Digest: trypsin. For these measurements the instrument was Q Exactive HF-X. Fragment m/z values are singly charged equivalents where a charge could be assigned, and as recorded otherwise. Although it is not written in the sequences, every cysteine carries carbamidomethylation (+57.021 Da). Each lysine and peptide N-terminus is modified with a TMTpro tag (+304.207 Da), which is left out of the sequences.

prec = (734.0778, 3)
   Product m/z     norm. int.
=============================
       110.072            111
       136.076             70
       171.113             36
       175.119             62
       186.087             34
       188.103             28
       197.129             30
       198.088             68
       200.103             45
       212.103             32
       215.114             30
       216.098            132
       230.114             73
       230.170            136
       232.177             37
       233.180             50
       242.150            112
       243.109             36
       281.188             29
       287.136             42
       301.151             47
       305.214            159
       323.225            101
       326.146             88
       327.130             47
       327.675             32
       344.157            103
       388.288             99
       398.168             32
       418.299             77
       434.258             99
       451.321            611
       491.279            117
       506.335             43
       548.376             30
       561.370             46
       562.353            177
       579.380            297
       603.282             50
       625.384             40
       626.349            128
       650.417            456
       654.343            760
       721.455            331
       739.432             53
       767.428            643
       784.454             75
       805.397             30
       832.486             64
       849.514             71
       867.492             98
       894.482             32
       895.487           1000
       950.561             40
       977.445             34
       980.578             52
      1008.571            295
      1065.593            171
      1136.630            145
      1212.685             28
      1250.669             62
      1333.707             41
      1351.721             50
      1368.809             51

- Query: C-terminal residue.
  Lysine (K).

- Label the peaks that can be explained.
  y1 +K 451.321
y2 +Q 579.380
y3 +A 650.417
y4 +A 721.455
y5 +Q 849.514
y6 +T 950.561
b1 +E 434.258
b2 +G 491.279
b3 +Y 654.343
b4 +L 767.428
b5 +Q 895.487
b6 +I 1008.571
b7 +G 1065.593
b8 +A 1136.630
b9 +N 1250.669
b10 +T 1351.721
y2-H2O 561.370
y2-NH3 562.353
y5-NH3 832.486
b10-H2O 1333.707
a3 626.349
a4 739.432
a5 867.492
a6 980.578
int IG 171.113
int AN 186.087
int NT-CO 188.103
int NT-H2O 198.088
int QA 200.103
int TQ-H2O 212.103
int NT 216.098
int TQ 230.114
int LQ 242.150
int GAN 243.109
int ANT 287.136
int TQA 301.151
int NTQ-H2O 326.146
int NTQ 344.157
imm(Y) 136.076
cleaved tag 305.214

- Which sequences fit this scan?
  1) EGYLQIGANTQAAQK (0.99)

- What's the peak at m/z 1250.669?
  mz=1250.669; ion=b9; description=the first 9 residues (EGYLQIGAN), charge 1+